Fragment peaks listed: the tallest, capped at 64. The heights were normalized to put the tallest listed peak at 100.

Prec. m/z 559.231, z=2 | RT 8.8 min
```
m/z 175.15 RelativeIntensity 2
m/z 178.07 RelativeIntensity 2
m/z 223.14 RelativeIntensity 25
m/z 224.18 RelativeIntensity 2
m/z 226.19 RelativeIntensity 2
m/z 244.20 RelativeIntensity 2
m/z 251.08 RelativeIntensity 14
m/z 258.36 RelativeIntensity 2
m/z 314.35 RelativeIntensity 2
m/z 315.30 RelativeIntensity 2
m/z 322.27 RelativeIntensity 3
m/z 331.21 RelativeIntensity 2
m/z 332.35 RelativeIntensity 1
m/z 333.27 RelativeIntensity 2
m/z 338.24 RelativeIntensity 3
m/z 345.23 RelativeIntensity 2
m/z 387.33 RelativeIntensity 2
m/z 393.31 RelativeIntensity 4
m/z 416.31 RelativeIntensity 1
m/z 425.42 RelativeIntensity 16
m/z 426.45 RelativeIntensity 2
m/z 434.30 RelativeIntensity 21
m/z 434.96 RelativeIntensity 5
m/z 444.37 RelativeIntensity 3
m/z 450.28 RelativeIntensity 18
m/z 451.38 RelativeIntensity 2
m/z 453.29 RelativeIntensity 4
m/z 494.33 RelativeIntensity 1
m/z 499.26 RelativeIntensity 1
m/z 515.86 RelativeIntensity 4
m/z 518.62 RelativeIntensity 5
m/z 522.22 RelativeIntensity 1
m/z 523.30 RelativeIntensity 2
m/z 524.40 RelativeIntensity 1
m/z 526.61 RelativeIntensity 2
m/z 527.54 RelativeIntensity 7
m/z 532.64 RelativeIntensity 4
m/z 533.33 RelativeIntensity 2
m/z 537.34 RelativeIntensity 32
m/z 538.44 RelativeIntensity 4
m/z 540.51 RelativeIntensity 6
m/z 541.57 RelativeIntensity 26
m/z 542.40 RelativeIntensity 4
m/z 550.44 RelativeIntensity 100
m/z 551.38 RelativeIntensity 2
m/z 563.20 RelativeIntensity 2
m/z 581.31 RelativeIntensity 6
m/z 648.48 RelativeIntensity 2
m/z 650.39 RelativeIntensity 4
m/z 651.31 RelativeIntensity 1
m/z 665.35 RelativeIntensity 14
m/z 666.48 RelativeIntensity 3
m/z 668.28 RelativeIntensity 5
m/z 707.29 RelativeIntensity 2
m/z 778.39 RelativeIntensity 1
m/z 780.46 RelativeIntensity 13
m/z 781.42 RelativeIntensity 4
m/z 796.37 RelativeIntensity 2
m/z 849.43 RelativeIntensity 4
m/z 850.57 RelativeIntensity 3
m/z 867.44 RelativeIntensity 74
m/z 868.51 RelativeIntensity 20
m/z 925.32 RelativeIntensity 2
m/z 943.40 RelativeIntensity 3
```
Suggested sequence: SYSDQSGAM[Oxidation]R
Confidence in the match: 99%
Elemental formula: C43H68N14O19S
Calculated monoisotopic mass: 1116.4506 Da
Share of listed intensity explained: 79%
Bonds covered: 9 of 9
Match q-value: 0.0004
Residues whose order the peaks leave open: none
Annotation:
| m/z | ion |
|---|---|
| 175.15 | y1 |
| 223.14 | a2 |
| 251.08 | b2 |
| 322.27 | y2 |
| 333.27 | y6 2+ |
| 338.24 | b3 |
| 393.31 | y3 |
| 425.42 | y8-H2O 2+ |
| 434.30 | y8 2+ |
| 450.28 | y4 |
| 451.38 | y4 iso1 |
| 453.29 | b4 |
| 515.86 | y9 2+ |
| 537.34 | y5 |
| 538.44 | y5 iso1 |
| 550.44 | precursor-H2O 2+ |
| 581.31 | b5 |
| 650.39 | b6-H2O |
| 665.35 | y6 |
| 666.48 | y6 iso1 |
| 668.28 | b6 |
| 780.46 | y7 |
| 781.42 | y7 iso1 |
| 796.37 | b8 |
| 849.43 | y8-H2O |
| 867.44 | y8 |
| 868.51 | y8 iso1 |
| 943.40 | b9 |

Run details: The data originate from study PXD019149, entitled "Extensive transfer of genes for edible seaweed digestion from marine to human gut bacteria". The analysed material came from Bacteroides thetaiotaomicron. Bacteroides thetaiotaomicron strain 3731 was grown on seaweed-derived carrageenan or galactose as the sole carbon source, in triplicate. Soluble, secreted and membrane proteomes were enriched and analysed by LC-MS/MS to find proteins used in seaweed polysaccharide degradation. Sample details: strain: 3731. Peptides were generated by digestion with trypsin. Acquired on LTQ Orbitrap Classic with CID. Expect fragment mass errors of up to 0.5 m/z.